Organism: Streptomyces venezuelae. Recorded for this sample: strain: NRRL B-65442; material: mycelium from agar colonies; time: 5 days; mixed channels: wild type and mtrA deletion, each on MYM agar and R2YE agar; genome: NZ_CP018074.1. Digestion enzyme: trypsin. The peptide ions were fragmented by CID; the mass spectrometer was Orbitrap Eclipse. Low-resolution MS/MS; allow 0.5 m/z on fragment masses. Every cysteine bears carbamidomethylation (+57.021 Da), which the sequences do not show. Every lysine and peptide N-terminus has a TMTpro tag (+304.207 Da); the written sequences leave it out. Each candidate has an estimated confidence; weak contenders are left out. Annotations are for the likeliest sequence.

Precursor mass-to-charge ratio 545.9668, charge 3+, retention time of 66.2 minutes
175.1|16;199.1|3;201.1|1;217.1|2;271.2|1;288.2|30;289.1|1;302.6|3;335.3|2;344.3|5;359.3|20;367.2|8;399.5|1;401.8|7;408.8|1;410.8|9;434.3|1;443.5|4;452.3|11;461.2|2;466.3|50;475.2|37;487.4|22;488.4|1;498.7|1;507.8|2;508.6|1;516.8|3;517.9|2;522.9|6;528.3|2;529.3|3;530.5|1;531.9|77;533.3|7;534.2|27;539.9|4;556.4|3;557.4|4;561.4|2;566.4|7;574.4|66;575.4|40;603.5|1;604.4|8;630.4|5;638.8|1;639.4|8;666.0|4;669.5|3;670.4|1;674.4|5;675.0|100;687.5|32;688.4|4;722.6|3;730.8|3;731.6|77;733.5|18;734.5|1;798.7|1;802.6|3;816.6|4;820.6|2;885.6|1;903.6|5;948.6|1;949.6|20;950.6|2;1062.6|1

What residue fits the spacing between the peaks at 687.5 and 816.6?
The gap amounts to 129.1; the matching residue is glutamate (E) at residue mass 129.0.

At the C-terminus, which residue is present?
That is arginine (R).

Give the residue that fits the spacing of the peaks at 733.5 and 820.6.
For a gap of 87.1, the match is serine (S), with residue mass 87.0.

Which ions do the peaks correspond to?
  175.1 y1
  288.2 y2
  359.3 y3
  487.4 y4
  574.4 y5
  687.5 y6
  344.3 y6++
  816.6 y7
  903.6 y8
  452.3 y8++
  516.8 y9++
  533.3 b2
  604.4 b3
  733.5 b4
  367.2 b4++
  820.6 b5
  410.8 b5++
  949.6 b6
  475.2 b6++
  1062.6 b7
  531.9 b7++
  639.4 b9++
  675.0 b10++
  731.6 b11++
  556.4 y5-H2O
  557.4 y5-NH3
  669.5 y6-H2O
  443.5 y8-H2O++
  507.8 y9-H2O++
  466.3 b6-H2O++
  522.9 b7-H2O++
  566.4 b8-H2O++
  630.4 b9-H2O++
  666.0 b10-H2O++
  722.6 b11-H2O++
  488.4 y4 isotope
  670.4 y6-H2O isotope
  688.4 y6 isotope
  734.5 b4 isotope
  950.6 b6 isotope

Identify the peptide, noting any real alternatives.
EVAESELSQALR
P(correct): 0.99

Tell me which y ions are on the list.
y1, y2, y3, y4, y5, y6, y7, y8 and y9.

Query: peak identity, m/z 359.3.
The ion y3 gives the peak at m/z 359.3; it corresponds to the last 3 residues (ALR), charge 1+.

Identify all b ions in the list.
b2, b3, b4, b5, b6, b7, b9, b10 and b11.